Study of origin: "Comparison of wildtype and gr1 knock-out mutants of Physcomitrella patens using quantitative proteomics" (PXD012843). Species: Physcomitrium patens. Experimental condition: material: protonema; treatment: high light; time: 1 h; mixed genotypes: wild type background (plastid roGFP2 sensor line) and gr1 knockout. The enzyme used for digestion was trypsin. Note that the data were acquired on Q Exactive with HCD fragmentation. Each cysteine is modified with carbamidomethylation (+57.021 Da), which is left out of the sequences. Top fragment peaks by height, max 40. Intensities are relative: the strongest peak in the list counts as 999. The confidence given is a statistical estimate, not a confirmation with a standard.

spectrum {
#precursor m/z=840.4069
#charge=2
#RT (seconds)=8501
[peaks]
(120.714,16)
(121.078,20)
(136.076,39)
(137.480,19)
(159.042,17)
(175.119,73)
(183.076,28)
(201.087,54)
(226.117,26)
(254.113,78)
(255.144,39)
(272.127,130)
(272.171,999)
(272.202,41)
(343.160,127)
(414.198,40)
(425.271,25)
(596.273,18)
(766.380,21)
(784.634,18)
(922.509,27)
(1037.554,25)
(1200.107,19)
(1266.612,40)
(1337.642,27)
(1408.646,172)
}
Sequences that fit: {"(+42.01)-ASAAANDDFFLKDPR": "99%"}
Modifications: acetylation on the N-terminus
Molecular formula: C74H110N20O25
Precursor error: +2.5 ppm
Backbone bonds with an ion: 8 of 14
Stretches of unproven order: A1-S2, N6-D7, F9-D13
Ion assignments:
- 272.171: y2
- 1408.646: b13
- 272.127: b3
- 343.160: b4
- 254.113: b3-18
- 175.119: y1
- 201.087: b2
- 414.198: b5
- 1266.612: y10
- 255.144: y2-17
- 183.076: b2-18
- 1337.642: y11
- 922.509: y7
- 1037.554: y8